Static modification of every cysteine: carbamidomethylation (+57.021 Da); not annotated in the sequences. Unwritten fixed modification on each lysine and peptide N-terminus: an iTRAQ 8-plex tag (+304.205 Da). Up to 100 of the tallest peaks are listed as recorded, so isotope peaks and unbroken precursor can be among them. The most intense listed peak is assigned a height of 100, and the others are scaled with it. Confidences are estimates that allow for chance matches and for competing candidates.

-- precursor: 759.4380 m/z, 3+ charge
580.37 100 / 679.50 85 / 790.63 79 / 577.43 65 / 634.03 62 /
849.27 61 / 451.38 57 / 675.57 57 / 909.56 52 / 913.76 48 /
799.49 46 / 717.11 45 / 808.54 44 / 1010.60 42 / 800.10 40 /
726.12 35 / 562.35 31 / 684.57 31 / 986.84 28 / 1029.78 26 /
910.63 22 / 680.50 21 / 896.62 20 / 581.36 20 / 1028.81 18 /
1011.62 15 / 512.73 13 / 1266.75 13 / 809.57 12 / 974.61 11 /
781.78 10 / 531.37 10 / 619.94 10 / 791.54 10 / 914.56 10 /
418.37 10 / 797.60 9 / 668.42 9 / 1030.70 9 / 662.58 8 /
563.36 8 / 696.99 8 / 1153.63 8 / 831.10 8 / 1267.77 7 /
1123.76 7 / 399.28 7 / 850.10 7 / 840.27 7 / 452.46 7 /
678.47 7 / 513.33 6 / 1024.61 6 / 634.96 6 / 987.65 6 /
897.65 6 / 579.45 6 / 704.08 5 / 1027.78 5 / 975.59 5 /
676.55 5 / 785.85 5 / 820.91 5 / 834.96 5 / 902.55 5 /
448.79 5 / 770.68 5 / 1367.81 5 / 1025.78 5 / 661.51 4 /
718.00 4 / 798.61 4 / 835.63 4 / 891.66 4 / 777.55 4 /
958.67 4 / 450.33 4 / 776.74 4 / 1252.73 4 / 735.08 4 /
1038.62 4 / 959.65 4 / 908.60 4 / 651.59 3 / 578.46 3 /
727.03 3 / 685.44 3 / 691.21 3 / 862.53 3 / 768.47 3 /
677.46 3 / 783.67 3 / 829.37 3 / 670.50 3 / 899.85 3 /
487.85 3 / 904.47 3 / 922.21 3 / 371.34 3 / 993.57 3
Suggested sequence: LLHEVQELTTEVEK 99%
Calculated monoisotopic mass: 2275.2885 Da
Error: +1.6 ppm
Share of listed intensity explained: 72%
Cleavages seen: 13 of 13
Precursor neutral mass: 2275.292 Da
Stretches of unproven order: none
Fragment assignments: 418.37 = b1 | 451.38 = y1 | 452.46 = y1 isotope | 512.73 = b6++ | 531.37 = b2 | 562.35 = y7++ | 577.43 = b7++ | 580.37 = y2 | 581.36 = y2 isotope | 634.03 = b8++ | 661.51 = y3-H2O | 668.42 = b3 | 675.57 = b9-H2O++ | 679.50 = y3 | 680.50 = y3 isotope | 684.57 = b9++ | 726.12 = b10-H2O++ | 735.08 = b10++ | 790.63 = b11-H2O++ | 797.60 = b4 | 798.61 = b4 isotope | 799.49 = b11++ | 808.54 = y4 | 809.57 = y4 isotope | 849.27 = b12++ | 896.62 = b5 | 897.65 = b5 isotope | 909.56 = y5 | 910.63 = y5 isotope | 913.76 = b13++ | 993.57 = y6-NH3 | 1010.60 = y6 | 1011.62 = y6 isotope | 1024.61 = b6 | 1025.78 = b6 isotope | 1123.76 = y7 | 1153.63 = b7 | 1252.73 = y8 | 1266.75 = b8 | 1267.77 = b8 isotope | 1367.81 = b9

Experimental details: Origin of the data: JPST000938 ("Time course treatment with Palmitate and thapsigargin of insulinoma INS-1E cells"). The sample was prepared from Rattus rattus. Conditions of this sample: material: INS-1E insulinoma cells; strain: INS-1E. enzyme=trypsin. Spectra were recorded on LTQ Orbitrap Velos using CID fragmentation. Expect fragment mass errors of up to 0.5 m/z.